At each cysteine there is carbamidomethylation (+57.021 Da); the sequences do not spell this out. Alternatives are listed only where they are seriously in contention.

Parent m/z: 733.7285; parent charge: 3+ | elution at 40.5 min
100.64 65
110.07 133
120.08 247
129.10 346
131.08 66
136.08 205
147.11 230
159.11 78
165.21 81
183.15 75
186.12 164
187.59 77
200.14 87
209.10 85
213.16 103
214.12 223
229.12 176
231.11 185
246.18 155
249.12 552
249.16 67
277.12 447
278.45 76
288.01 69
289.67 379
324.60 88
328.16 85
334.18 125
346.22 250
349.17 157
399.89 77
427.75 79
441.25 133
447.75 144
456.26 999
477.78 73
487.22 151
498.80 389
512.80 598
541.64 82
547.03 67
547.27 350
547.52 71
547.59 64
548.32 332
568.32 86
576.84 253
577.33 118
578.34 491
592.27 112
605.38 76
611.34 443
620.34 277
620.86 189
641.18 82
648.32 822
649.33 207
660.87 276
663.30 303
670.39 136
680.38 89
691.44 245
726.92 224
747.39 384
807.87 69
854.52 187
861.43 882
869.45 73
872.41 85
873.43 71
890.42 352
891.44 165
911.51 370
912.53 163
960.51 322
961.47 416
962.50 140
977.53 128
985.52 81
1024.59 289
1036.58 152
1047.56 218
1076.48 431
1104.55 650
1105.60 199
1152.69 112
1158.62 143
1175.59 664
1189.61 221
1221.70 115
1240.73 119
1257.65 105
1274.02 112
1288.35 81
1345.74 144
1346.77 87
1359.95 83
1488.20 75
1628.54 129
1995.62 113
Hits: {"KAGLAHLYGIAGSVNVTGDEVK": "almost certain"}
Precursor error: -2.7 ppm
Intensity explained: 54%
Bond coverage: 15 of 21
Species: Homo sapiens
Order not fixed by the main ion series: K1-A2, G3-H6, G18-E20
Explained peaks: Imm-H at 110.07; b3-H2O^2+ at 120.08; y1-H2O at 129.10; Imm-Y at 136.08; y1 at 147.11; internal VN-CO at 186.12; b2 at 200.14; internal AH at 209.10; internal VN at 214.12; internal EV at 229.12; y2 at 246.18; b6^2+ at 289.67; internal LYG at 334.18; b7^2+ at 346.22; b8^2+ at 427.75; b9-NH3^2+ at 447.75; b9^2+ at 456.26; b10^2+ at 512.80; y5 at 547.27; b11^2+ at 548.32; b12-NH3^2+ at 568.32; b12^2+ at 576.84; b6 at 578.34; b13-H2O^2+ at 611.34; b13^2+ at 620.34; y6 at 648.32; b14-H2O^2+ at 660.87; y7 at 747.39; y8 at 861.43; b9 at 911.51; y9 at 960.51; b10 at 1024.59; y11 at 1104.55; y12 at 1175.59

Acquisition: The sample comes from Homo sapiens. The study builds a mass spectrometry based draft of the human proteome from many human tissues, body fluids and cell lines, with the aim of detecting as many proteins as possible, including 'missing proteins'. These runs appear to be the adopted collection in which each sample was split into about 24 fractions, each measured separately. The proteins underwent trypsin digestion. Ion dissociation was performed by HCD.